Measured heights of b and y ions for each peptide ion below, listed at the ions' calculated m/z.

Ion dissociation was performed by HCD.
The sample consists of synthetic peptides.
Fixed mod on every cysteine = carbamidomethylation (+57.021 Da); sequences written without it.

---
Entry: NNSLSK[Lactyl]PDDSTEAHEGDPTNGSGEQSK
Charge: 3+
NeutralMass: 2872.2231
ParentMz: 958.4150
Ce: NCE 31
peakList:
  147.11: 6  # y(1)
  229.09: 53  # b(2)
  234.14: 4  # y(2)
  316.13: 25  # b(3)
  362.20: 5  # y(3)
  429.21: 5  # b(4)
  491.25: 4  # y(4)
  516.24: 6  # b(5)
  548.27: 9  # y(5)
  635.30: 6  # y(6)
  680.80: 1  # b(12) 2+
  692.32: 6  # y(7)
  716.36: 3  # b(6)
  757.33: 2  # y(15) 2+
  806.36: 5  # y(8)
  849.37: 2  # b(15) 2+
  872.37: 5  # y(17) 2+
  907.41: 1  # y(9)
  915.89: 1  # y(18) 2+
  935.39: 1  # b(17) 2+
  973.40: 7  # y(19) 2+
  983.92: 1  # b(18) 2+
  1004.46: 45  # y(10)
  1030.92: 2  # y(20) 2+
  1079.44: 100  # y(21) 2+
  1176.51: 16  # y(12)
  1179.50: 12  # y(22) 2+
  1223.02: 25  # y(23) 2+
  1279.56: 6  # y(24) 2+
  1305.56: 5  # y(13)
  1323.08: 12  # y(25) 2+
  1442.61: 10  # y(14)
  1513.65: 1  # y(15)
  1642.69: 1  # y(16)
  1754.75: 1  # b(16)

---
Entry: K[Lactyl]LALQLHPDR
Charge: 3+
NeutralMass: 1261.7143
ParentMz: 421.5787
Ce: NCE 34
peakList:
  175.12: 54  # y(1)
  194.10: 1  # y(3) 2+
  262.63: 11  # y(4) 2+
  290.15: 5  # y(2)
  314.21: 8  # b(2)
  319.17: 4  # y(5) 2+
  383.20: 4  # y(6) 2+
  385.24: 17  # b(3)
  387.20: 100  # y(3)
  439.75: 9  # y(7) 2+
  475.26: 12  # y(8) 2+
  498.33: 4  # b(4)
  524.26: 56  # y(4)
  531.81: 3  # y(9) 2+
  626.39: 3  # b(5)
  637.34: 51  # y(5)
  739.47: 1  # b(6)
  765.40: 36  # y(6)
  878.48: 11  # y(7)
  949.52: 4  # y(8)

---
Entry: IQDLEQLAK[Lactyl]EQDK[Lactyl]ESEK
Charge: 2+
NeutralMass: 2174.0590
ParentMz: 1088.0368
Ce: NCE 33
peakList:
  147.11: 13  # y(1)
  242.15: 44  # b(2)
  357.18: 100  # b(3)
  363.19: 31  # y(3)
  470.26: 16  # b(4)
  492.23: 18  # y(4)
  599.30: 18  # b(5)
  692.35: 33  # y(5)
  807.37: 19  # y(6)
  935.43: 21  # y(7)
  1064.47: 36  # y(8)
  1264.59: 42  # y(9)
  1335.63: 85  # y(10)
  1448.71: 33  # y(11)
  1705.81: 11  # y(13)

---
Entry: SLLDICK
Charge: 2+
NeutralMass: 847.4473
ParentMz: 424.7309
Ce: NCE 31
peakList:
  147.11: 11  # y(1)
  201.12: 47  # b(2)
  307.14: 46  # y(2)
  314.21: 3  # b(3)
  324.67: 3  # y(5) 2+
  381.21: 2  # y(6) 2+
  420.23: 26  # y(3)
  429.23: 1  # b(4)
  535.25: 43  # y(4)
  648.34: 100  # y(5)
  702.35: 1  # b(6)
  761.42: 3  # y(6)

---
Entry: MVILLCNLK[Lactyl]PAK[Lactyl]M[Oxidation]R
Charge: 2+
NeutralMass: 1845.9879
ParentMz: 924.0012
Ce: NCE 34
peakList:
  175.12: 29  # y(1)
  231.12: 82  # b(2)
  322.15: 5  # y(2)
  344.20: 75  # b(3)
  457.28: 30  # b(4)
  522.27: 4  # y(3)
  570.37: 7  # b(5)
  690.36: 100  # y(5)
  890.48: 28  # y(6)
  1003.56: 8  # y(7)
  1117.60: 16  # y(8)

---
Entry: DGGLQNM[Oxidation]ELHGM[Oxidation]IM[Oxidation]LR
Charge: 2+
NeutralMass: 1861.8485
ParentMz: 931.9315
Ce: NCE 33
peakList:
  173.06: 11  # b(2)
  175.12: 70  # y(1)
  230.08: 100  # b(3)
  288.20: 20  # y(2)
  343.16: 51  # b(4)
  435.24: 25  # y(3)
  471.22: 19  # b(5)
  548.32: 24  # y(4)
  585.26: 19  # b(6)
  639.80: 9  # y(10) 2+
  732.30: 11  # b(7)
  752.38: 54  # y(6)
  760.85: 8  # y(12) 2+
  845.91: 9  # y(14) 2+
  861.34: 15  # b(8)
  874.42: 8  # y(15) 2+
  889.44: 43  # y(7)
  974.42: 10  # b(9)
  1002.52: 24  # y(8)
  1111.48: 28  # b(10)
  1131.56: 18  # y(9)
  1168.51: 9  # b(11)
  1278.60: 7  # y(10)

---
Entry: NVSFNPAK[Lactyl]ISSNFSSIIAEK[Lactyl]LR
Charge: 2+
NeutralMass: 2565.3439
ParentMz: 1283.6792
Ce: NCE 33
peakList:
  175.12: 35  # y(1)
  214.12: 24  # b(2)
  688.40: 23  # y(5)
  801.48: 22  # y(6)
  1001.60: 12  # y(8)
  1088.63: 17  # y(9)
  1235.70: 19  # y(10)
  1436.77: 22  # y(12)
  1523.81: 100  # y(13)
  1636.89: 56  # y(14)